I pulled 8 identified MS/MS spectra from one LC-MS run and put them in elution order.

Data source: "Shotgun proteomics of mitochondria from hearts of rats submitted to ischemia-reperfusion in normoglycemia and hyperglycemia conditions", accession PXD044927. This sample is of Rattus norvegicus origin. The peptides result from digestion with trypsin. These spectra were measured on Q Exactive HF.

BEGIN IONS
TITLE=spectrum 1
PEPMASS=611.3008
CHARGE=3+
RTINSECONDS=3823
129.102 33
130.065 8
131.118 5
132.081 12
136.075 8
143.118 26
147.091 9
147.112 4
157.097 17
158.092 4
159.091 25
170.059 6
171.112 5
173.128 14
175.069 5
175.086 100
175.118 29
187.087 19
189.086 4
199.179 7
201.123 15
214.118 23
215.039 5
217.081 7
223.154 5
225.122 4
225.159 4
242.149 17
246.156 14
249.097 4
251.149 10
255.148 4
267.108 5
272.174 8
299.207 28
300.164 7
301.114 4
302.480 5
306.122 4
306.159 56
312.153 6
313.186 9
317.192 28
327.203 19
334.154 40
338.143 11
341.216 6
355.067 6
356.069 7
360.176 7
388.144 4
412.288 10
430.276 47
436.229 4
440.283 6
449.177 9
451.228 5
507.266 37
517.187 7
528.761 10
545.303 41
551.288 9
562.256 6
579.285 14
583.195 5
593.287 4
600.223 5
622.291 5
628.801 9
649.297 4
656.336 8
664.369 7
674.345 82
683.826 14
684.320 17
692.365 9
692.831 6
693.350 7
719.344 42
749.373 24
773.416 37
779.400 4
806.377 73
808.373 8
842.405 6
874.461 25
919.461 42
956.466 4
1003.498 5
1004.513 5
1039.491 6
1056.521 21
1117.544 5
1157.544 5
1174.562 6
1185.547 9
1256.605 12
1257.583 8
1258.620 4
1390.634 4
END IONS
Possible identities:
#1 FWLQAEHLSPDANFR at M+1 | 99%
Fragment matches: 806.38 y7 | 306.16 a2 | 719.34 y6 | 919.46 y8 | 334.15 b2 | 507.27 y4 | 175.12 y1 | 159.09 immonium W | 749.37 y13(2+) | 1056.52 y9 | 684.32 y12-NH3(2+) | 683.83 y12-H2O(2+) | 1256.61 y11 | 338.14 int(AEH) | 528.76 y9(2+) | 628.80 y11(2+) | 313.19 int(LQA) | 360.18 y6(2+) | 842.41 y14(2+) | 1039.49 y9-NH3 | 692.83 y12(2+) | 622.29 y5 | 451.23 y8-H2O(2+) | 301.11 int(DAN) | 593.29 y10(2+) | 436.23 y3 | 158.09 y1-NH3

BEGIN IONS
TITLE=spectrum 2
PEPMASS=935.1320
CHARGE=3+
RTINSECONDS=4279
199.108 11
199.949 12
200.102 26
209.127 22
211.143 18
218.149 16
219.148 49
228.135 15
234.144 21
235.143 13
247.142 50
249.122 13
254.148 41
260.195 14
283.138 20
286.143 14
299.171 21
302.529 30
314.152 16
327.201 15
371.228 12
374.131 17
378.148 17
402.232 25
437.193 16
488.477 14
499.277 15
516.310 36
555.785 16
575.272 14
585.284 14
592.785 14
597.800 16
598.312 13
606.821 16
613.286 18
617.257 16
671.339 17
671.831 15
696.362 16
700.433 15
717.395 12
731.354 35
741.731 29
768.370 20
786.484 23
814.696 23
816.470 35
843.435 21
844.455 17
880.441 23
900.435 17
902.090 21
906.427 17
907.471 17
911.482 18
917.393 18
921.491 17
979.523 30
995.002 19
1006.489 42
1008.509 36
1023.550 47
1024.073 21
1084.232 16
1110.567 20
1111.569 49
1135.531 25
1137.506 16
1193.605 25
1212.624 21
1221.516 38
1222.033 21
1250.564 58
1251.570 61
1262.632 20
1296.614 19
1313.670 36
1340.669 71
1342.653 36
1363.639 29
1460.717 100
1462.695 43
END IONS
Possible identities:
#1 KRGFEVVYMTEPIDEYC(nem)VQQLK at M+3 | 99%
Fragment matches: 1460.72 y11 | 1340.67 b11 | 1251.57 y9+i | 1250.56 y9 | 1111.57 b9+i | 1006.49 y7 | 516.31 y4 | 816.47 b7 | 979.52 b8 | 1363.64 y10 | 1193.61 b10-H2O | 1135.53 y8 | 843.44 y6 | 1110.57 b9 | 555.79 b9(2+) | 597.80 b10-NH3(2+) | 499.28 y4-NH3 | 260.20 y2 | 717.40 b6 | 371.23 y3-NH3

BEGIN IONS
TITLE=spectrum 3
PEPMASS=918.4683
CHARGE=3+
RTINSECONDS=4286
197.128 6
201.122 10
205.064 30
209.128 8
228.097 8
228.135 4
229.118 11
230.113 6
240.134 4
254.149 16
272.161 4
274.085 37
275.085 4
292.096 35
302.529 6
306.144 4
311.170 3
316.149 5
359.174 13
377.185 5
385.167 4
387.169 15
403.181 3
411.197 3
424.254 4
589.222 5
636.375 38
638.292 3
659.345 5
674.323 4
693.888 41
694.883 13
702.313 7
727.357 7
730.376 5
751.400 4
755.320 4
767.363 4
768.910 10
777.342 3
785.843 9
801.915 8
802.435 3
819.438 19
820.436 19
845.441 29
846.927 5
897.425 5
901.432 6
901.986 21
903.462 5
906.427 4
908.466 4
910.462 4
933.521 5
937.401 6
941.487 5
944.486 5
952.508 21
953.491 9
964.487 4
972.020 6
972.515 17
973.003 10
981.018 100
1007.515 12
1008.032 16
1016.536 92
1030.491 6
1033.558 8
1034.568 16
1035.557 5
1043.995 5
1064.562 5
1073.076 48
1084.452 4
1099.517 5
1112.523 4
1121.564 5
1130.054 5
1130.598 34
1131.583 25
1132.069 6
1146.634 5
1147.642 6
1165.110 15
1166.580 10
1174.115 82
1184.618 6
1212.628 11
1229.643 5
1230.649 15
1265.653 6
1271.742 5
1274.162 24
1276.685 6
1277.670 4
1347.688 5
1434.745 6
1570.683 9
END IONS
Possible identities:
#1 GM(ox)SISDLAGTLSTDDLNALIAHAHRR at M+2 | 99%
Fragment matches: 981.02 y18(2+) | 1016.54 y19(2+) | 1174.12 y22(2+) | 1073.08 y20(2+) | 693.89 y12(2+) | 636.38 y11(2+) | 274.09 b3-H2O | 292.10 b3 | 1130.60 y21(2+) | 205.06 b2 | 845.44 y15(2+) | 1274.16 y24(2+) | 952.51 y17(2+) | 901.99 y16(2+) | 972.52 y18-H2O(2+)+i | 254.15 int(GTL-H2O) | 1008.03 y19-NH3(2+) | 387.17 b4-H2O | 1165.11 y22-H2O(2+) | 1230.65 y23(2+) | 229.12 int(DL) | 201.12 int(SI) | 228.10 b3-CH4SO | 727.36 b8-CH4SO | 702.31 b7-H2O | 972.02 y18-H2O(2+) | 1265.65 y24-NH3(2+) | 230.11 int(AGT) | 1347.69 y25(2+) | 1064.56 y20-NH3(2+) | 589.22 b6-H2O | 1271.74 y11 | 316.15 int(ISD) | 659.35 y5-NH3 | 751.40 y13(2+) | 228.14 int(LN) | 272.16 int(GTL) | 403.18 int(SISD)

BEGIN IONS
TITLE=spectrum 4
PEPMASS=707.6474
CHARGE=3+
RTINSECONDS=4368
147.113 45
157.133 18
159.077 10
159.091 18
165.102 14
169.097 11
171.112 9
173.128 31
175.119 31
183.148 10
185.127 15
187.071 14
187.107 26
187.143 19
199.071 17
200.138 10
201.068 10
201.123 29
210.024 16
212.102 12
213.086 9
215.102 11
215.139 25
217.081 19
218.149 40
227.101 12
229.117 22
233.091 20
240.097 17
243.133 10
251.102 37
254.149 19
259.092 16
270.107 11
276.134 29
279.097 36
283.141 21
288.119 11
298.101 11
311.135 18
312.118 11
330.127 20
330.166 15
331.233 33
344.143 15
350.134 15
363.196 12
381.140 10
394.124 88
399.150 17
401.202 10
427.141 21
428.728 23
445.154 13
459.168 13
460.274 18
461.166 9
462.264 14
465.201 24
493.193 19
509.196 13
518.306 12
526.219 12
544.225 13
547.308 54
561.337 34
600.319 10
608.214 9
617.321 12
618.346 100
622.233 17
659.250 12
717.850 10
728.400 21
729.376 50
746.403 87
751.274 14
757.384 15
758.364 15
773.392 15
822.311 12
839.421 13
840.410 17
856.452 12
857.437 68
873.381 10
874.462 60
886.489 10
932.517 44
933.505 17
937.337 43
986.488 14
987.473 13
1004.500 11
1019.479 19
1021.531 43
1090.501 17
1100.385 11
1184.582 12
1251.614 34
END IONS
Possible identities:
#1 YDDVEEAN(deam)YFQQASELAK | 90%
Fragment matches: 618.35 y6 | 394.12 b3 | 746.40 y7 | 857.44 y8-NH3 | 874.46 y8 | 547.31 y5 | 729.38 y7-NH3 | 147.11 y1 | 1021.53 y9 | 937.34 b8 | 218.15 y2 | 251.10 a2 | 279.10 b2 | 331.23 y3 | 201.12 y2-NH3 | 276.13 int(FQ) | 187.11 int(DV-CO) | 215.14 int(EL-CO) | 465.20 a4 | 428.73 y8-H2O(2+) | 229.12 int(VE) | 728.40 y7-H2O | 330.13 int(DDV) | 217.08 int(SE) | 493.19 b4 | 157.13 int(LA-CO) | 460.27 y4 | 622.23 b5 | 199.07 int(SE-H2O) | 259.09 int(EE) | 330.17 int(SEL) | 344.14 int(DVE) | 185.13 int(LA) | 350.13 int(AN(deam)Y) | 187.07 int(AN(deam)) | 751.27 b6 | 445.15 int(EEAN(deam)) | 459.17 int(DDVE) | 1184.58 y10 | 822.31 b7 | 856.45 y8-H2O | 1004.50 y9-NH3 | 270.11 int(ASE-H2O) | 288.12 int(ASE) | 215.10 int(DV) | 159.08 int(AS) | 243.13 int(EL) | 401.20 int(ASEL) | 200.14 y2-H2O

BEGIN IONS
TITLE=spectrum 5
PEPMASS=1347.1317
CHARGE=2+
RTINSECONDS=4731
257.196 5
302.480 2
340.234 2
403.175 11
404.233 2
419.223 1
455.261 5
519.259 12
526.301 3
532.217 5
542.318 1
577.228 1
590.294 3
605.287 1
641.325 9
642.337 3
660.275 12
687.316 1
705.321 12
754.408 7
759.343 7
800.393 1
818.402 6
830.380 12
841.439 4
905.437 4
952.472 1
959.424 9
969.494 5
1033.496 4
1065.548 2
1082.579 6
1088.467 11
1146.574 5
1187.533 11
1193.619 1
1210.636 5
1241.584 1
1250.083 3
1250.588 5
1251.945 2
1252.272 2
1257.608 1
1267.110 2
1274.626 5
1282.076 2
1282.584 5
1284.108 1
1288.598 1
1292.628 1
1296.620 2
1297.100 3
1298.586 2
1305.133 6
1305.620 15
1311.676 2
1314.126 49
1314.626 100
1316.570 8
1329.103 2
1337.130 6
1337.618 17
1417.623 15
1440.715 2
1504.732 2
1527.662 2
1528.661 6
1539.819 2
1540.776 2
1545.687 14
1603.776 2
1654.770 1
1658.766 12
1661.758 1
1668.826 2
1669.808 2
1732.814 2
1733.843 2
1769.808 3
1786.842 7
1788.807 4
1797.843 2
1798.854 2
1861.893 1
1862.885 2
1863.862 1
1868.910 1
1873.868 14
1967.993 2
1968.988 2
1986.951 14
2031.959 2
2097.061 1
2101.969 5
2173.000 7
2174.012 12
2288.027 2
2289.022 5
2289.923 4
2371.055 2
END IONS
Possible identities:
#1 KKM(ox)DADLSQLQTEVEEAVQEC(nem)R at M+2 | 99%
Fragment matches: 1314.63 precursor-CH4SO(2+)+i | 1314.13 precursor-CH4SO(2+) | 1337.62 precursor-NH3(2+) | 1417.62 y11 | 1986.95 y16 | 1873.87 y15 | 1545.69 y12 | 2174.01 y18+i | 830.38 y6 | 519.26 b4 | 1658.77 y13 | 660.28 y4 | 705.32 b6 | 1088.47 y8 | 1187.53 y9 | 403.18 y2 | 959.42 y7 | 641.33 b6-CH4SO | 1316.57 y10 | 1786.84 y14 | 2173.00 y18 | 759.34 y5 | 754.41 b7-CH4SO | 1082.58 b10-CH4SO | 818.40 b7 | 1528.66 y12-NH3 | 1337.13 precursor-H2O(2+) | 1250.59 b21-H2O(2+)+i | 455.26 b4-CH4SO | 969.49 b9-CH4SO | 2101.97 y17 | 1274.63 b11 | 532.22 y3 | 1210.64 b11-CH4SO | 2289.02 y19+i | 257.20 b2 | 1282.58 y21(2+)+i | 1146.57 b10 | 841.44 b8-CH4SO | 1033.50 b9 | 905.44 b8 | 590.29 b5 | 526.30 b5-CH4SO | 1250.08 b21-H2O(2+) | 1769.81 y14-NH3 | 1504.73 b13 | 2288.03 y19 | 1968.99 b18-CH4SO+i | 1862.89 b16+i | 2371.06 y20-CH4SO | 1527.66 y12-H2O | 1603.78 b14 | 1282.08 y21(2+) | 2031.96 b18 | 404.23 b3 | 340.23 b3-CH4SO | 1967.99 b18-CH4SO | 800.39 b7-H2O | 687.32 b6-H2O | 1868.91 b17-CH4SO | 1257.61 b11-NH3 | 1861.89 b16

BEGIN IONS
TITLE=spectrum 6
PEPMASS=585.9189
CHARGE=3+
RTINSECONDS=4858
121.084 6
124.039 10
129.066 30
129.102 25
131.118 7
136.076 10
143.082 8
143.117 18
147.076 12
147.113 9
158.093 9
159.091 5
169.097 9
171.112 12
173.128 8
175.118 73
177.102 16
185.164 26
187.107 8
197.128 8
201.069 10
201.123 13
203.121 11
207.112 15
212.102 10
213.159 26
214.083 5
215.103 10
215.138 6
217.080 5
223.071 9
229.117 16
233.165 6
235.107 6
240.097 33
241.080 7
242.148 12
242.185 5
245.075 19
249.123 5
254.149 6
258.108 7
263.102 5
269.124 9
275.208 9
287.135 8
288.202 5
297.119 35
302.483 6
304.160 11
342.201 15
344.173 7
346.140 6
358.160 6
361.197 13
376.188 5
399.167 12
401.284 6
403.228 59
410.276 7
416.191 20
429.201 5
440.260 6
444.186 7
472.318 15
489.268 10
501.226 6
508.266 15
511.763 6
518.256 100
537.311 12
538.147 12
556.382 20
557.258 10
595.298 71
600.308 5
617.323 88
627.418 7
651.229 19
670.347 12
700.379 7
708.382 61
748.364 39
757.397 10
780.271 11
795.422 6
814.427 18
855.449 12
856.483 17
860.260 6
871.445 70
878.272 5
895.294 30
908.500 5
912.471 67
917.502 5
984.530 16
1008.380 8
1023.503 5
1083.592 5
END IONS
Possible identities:
#1 LQNEIEDLMVDVER with an iron(III) ion in place of three protons (+52.911 Da) (unlocalised) | 90%
Fragment matches: 518.26 y4 | 617.32 y5 | 175.12 y1 | 403.23 y3 | 748.36 y6 | 895.29 b7 | 651.23 b5 | 242.15 b2 | 538.15 b4 | 304.16 y2 | 780.27 b6 | 158.09 y1-NH3 | 287.14 y2-NH3 | 1008.38 b8 | 346.14 int(MVD) | 358.16 int(IED) | 501.23 y4-NH3 | 878.27 b7-NH3

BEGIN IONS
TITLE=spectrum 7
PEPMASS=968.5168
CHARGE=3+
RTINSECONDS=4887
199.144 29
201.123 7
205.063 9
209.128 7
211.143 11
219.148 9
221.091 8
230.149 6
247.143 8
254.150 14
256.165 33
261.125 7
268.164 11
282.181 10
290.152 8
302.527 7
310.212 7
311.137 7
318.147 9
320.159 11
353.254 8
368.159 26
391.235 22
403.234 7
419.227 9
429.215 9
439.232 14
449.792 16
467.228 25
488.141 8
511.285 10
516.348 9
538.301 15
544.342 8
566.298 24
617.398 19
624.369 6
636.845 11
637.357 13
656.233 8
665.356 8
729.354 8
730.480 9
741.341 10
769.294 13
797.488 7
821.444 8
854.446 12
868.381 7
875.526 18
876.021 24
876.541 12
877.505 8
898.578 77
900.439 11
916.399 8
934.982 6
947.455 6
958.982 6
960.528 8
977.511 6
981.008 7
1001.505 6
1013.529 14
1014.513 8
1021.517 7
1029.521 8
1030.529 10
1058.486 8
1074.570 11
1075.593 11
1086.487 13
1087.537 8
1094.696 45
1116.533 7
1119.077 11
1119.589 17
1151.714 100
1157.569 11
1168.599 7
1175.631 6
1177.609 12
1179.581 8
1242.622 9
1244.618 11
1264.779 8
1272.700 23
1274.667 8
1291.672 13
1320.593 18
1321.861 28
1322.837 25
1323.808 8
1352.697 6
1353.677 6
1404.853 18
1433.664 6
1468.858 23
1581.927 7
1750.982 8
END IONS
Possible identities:
#1 VVGYFVSGC(nem)DPAIM(ox)GIGPVPAITGALKK at M+2 | 99%
Fragment matches: 1151.71 y12 | 898.58 y9 | 1094.70 y11 | 256.17 b3 | 199.14 b2 | 368.16 int(GYF) | 467.23 int(VGYF) | 566.30 b5 | 876.02 y18(2+)+i | 1468.86 y15 | 391.24 a4 | 617.40 y6 | 875.53 y18(2+) | 1320.59 b12 | 1404.85 y15-CH4SO | 449.79 y9(2+) | 538.30 a5 | 254.15 int(GPV) | 268.16 int(IGP) | 320.16 int(VGY) | 1119.08 y22(2+) | 282.18 int(PAI) | 511.29 int(PAITGA) | 419.23 b4 | 516.35 y5 | 318.15 int(IM(ox)G) | 730.48 y7 | 429.22 int(PAIM(ox)) | 665.36 b6 | 1264.78 y13 | 488.14 int(SGC(nem)D) | 1168.60 y23(2+) | 1581.93 y16 | 1433.66 b13

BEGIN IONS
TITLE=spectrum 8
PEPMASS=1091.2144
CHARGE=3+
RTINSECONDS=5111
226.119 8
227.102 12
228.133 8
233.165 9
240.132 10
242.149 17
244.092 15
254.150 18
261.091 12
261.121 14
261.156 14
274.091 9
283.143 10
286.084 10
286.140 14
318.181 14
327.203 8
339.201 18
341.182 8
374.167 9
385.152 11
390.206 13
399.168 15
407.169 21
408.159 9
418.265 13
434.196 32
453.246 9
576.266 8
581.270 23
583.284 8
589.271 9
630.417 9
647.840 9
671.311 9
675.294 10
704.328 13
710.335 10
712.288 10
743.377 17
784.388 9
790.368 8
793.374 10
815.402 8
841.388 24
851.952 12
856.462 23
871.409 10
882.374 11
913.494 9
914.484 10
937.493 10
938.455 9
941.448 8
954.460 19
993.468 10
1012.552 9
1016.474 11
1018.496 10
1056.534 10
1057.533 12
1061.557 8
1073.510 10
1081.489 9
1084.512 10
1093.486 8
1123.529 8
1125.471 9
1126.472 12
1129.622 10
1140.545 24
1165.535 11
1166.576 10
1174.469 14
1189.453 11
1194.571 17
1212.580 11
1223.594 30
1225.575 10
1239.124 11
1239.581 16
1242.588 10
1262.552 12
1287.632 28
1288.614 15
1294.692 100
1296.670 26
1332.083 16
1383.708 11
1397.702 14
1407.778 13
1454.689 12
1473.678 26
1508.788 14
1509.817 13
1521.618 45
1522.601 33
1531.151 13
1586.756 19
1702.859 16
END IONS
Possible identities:
#1 GYWASLDASTQTTHELTIPNNLIGC(nem)IIGR at M+2 | 90%
Fragment matches: 1294.69 y11 | 1287.63 y23-H2O(2+) | 1296.67 y23(2+) | 856.46 y7 | 407.17 b3 | 743.38 y6 | 1508.79 y13 | 1407.78 y12 | 1454.69 b26-NH3(2+) | 1239.12 y22(2+) | 647.84 y11(2+)